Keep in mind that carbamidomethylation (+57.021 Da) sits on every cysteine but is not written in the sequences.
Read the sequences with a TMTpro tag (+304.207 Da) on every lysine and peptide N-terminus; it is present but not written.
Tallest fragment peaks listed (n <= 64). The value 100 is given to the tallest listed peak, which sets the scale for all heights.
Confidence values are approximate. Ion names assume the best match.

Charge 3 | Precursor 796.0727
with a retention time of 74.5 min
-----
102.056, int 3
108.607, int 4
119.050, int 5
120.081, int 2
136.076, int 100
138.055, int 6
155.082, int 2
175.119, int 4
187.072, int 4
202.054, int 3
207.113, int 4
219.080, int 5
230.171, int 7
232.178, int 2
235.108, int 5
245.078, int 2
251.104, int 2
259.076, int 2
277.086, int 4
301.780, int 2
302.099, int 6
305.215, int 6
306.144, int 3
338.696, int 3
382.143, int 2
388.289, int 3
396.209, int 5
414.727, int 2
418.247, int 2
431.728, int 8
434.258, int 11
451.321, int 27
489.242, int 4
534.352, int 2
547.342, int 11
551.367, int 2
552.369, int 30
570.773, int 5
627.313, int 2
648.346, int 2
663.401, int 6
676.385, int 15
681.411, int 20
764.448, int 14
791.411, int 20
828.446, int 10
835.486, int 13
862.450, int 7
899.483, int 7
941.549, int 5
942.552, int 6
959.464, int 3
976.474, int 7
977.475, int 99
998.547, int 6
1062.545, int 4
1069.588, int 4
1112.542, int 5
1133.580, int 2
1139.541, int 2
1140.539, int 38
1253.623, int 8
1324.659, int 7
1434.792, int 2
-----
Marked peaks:
451.321  y(1) +K
552.369  y(2) +T
681.411  y(3) +E
828.446  y(4) +M(ox)
414.727  y(4)++
899.483  y(5) +A
1062.545  y(6) +Y
1133.580  y(7) +A
434.258  b(1) +E
547.342  b(2) +L
676.385  b(3) +E
791.411  b(4) +D
862.450  b(5) +A
977.475  b(6) +D
1140.539  b(7) +Y
1253.623  b(8) +L
1324.659  b(9) +A
534.352  y(2)-H2O
663.401  y(3)-H2O
764.448  y(4)-CH4SO
835.486  y(5)-CH4SO
998.547  y(6)-CH4SO
1069.588  y(7)-CH4SO
959.464  b(6)-H2O
1112.542  a(7)
187.072  internal DA
207.113  internal AY-CO
219.080  internal AM(ox)
235.108  internal AY
245.078  internal ED
259.076  internal M(ox)E-H2O
277.086  internal M(ox)E
302.099  internal DAD
306.144  internal AYA
382.143  internal YAM(ox)
102.056  E immonium
136.076  Y immonium
305.215  cleaved tag
Best hit: ELEDADYLAYAM(ox)ETK
Assignment confidence: high
Modifications: oxidation on M12
Elemental formula: C93[13C]14H166N18[15N]4O36S
Monoisotopic mass: 2385.1907 Da
Precursor mass error: +2.3 ppm
Backbone bonds with an ion: 14 of 14
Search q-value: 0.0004
Measured neutral mass: 2385.196 Da

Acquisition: The specimen is from Arabidopsis thaliana. Recorded for this sample: material: seedlings; medium: MS solid medium. Proteins were proteolysed with trypsin. Data were collected with HCD fragmentation on Q Exactive HF.